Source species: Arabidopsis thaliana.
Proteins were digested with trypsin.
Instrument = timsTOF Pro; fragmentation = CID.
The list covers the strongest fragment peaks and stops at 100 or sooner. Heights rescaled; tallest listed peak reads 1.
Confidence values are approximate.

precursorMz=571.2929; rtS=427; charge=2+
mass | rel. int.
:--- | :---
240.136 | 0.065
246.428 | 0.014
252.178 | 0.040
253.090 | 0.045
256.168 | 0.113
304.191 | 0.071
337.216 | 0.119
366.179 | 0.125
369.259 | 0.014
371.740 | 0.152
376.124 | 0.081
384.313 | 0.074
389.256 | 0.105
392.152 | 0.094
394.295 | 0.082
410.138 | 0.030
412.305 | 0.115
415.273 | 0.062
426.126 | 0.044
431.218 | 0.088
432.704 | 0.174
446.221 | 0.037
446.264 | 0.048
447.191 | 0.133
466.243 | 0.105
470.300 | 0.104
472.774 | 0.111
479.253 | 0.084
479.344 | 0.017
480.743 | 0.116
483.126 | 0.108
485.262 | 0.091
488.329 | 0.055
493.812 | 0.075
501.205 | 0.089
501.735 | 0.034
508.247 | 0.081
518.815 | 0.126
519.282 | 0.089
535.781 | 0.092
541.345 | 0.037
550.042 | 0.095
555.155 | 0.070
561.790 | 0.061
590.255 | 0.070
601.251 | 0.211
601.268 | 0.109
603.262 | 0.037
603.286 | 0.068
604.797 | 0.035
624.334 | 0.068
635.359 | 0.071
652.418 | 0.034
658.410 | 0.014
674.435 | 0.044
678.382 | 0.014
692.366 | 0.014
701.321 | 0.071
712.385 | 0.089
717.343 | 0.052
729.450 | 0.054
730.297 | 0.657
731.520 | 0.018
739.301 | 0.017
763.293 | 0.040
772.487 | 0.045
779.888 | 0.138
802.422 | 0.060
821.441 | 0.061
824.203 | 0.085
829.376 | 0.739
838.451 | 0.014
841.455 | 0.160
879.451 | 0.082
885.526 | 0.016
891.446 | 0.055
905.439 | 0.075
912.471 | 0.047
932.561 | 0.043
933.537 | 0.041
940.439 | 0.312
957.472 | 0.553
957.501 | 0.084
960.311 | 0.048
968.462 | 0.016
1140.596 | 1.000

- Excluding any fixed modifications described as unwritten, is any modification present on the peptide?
  Yes, specifically carbamidomethylation on C7.

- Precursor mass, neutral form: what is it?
  By the relation M = (m/z − 1.00728) × 2, M is 1140.571 Da.

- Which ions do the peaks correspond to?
  y6+ 829.376 | y5+ 730.297 | y7+ 957.472 | y7-NH3+ 940.439 | y4+ 601.251 | int. VEH 366.179 | b4+ 412.305 | int. IKVE 470.300 | y8++ 535.781 | b5+ 541.345 | b6+ 678.382 | b7+ 838.451

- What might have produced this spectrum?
  AIKVEHC(cam)ER - very high, 99%

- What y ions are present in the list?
  y4, y5, y6, y7 and y8.

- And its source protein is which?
  TBCC domain-containing protein 1 (AXX17_At3g52470, A0A178VHF8), residues 413 to 421 (not unique: other genes encoding it, 5).